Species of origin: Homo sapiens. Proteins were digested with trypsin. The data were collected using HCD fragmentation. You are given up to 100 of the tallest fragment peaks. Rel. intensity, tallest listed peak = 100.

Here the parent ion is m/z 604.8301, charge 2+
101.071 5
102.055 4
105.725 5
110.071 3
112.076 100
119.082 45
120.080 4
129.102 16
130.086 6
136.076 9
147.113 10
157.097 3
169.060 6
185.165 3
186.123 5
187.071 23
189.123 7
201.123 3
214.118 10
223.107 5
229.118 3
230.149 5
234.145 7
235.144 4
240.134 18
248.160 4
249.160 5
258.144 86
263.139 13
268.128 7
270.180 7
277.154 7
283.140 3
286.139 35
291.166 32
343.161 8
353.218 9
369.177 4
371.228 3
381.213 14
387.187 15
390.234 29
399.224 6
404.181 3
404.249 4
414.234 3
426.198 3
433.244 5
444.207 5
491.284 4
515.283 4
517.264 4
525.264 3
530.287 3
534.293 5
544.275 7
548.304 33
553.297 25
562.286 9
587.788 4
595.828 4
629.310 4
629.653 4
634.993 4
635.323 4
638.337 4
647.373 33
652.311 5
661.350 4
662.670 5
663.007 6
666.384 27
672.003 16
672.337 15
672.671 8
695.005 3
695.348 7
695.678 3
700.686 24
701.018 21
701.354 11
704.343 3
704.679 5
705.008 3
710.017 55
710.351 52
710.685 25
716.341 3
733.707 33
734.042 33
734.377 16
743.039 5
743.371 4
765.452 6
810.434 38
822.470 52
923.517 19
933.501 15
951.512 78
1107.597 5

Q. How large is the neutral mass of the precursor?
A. Applying (m/z − 1.00728) × 2 yields 1207.646 Da.

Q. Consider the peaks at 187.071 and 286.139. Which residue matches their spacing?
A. They sit 99.068 apart, and that matches valine (V) (residue mass 99.068).

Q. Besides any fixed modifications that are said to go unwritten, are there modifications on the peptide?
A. The answer is no.

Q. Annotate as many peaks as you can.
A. 102.055: a1 | 136.076: imm Y | 169.060: b2-H2O | 187.071: b2 | 258.144: a3 | 268.128: b3-H2O | 270.180: GVL internal | 286.139: b3 | 371.228: a4 | 381.213: b4-H2O | 399.224: b4 | 433.244: GVLY internal | 491.284: y4 | 534.293: a5 | 544.275: b5-H2O | 548.304: y5 | 562.286: b5 | 595.828: precursor-H2O^2+ | 647.373: y6 | 661.350: b6 | 810.434: y7 | 923.517: y8 | 933.501: b9

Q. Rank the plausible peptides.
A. EGVLYVGSKTR, high

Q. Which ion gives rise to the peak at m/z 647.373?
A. The ion y6 gives the peak at m/z 647.373; it corresponds to the last 6 residues (VGSKTR), charge 1+.

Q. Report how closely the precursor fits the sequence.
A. m/z (calc) = 604.8353; error = -8.6 ppm.

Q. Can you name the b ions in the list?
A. b2, b3, b4, b5, b6 and b9.